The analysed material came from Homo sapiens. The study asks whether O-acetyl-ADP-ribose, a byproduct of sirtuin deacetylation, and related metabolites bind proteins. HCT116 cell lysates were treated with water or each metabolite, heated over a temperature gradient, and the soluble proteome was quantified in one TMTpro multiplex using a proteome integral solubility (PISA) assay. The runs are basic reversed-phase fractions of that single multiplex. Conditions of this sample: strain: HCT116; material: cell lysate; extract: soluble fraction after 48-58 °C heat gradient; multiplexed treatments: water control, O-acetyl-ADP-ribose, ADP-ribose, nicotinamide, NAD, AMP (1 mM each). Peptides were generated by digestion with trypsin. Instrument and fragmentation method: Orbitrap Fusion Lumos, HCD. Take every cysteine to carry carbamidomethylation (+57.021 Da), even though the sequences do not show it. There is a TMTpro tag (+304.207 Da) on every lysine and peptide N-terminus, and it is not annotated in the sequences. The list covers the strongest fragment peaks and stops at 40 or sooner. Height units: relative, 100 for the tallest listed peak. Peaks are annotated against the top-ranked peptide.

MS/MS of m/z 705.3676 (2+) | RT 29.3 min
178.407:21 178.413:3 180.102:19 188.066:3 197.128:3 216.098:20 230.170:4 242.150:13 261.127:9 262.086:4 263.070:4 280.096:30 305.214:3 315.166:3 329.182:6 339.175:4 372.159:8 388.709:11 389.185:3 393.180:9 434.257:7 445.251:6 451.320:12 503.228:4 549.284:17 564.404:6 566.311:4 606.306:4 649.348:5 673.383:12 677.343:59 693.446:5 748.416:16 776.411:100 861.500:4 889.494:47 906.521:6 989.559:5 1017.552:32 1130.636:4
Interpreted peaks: [(280.096, "y2 +M(ox)N"), (393.180, "y3 +L"), (434.257, "b1 +E"), (549.284, "b2 +D"), (677.343, "b3 +Q"), (776.411, "b4 +V"), (889.494, "b5 +I"), (1017.552, "b6 +Q"), (1130.636, "b7 +L"), (216.098, "y2-CH4SO"), (262.086, "y2-H2O"), (263.070, "y2-NH3"), (329.182, "y3-CH4SO"), (503.228, "y4-H2O"), (649.348, "a3"), (748.416, "a4"), (861.500, "a5"), (989.559, "a6"), (242.150, "int IQ"), (261.127, "int LM(ox)"), (389.185, "int QLM(ox)"), (305.214, "intact tag")]
Hits:
* EDQVIQLM(ox)N (0.99)
Calculated monoisotopic mass: 1408.7193 Da; Error: +1.0 ppm; Matched intensity: 75%; Cleavages seen: 7 of 8; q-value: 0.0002; Species: Homo sapiens; Observed mass: 1408.721 Da; Order not shown by the fragments: M8-N9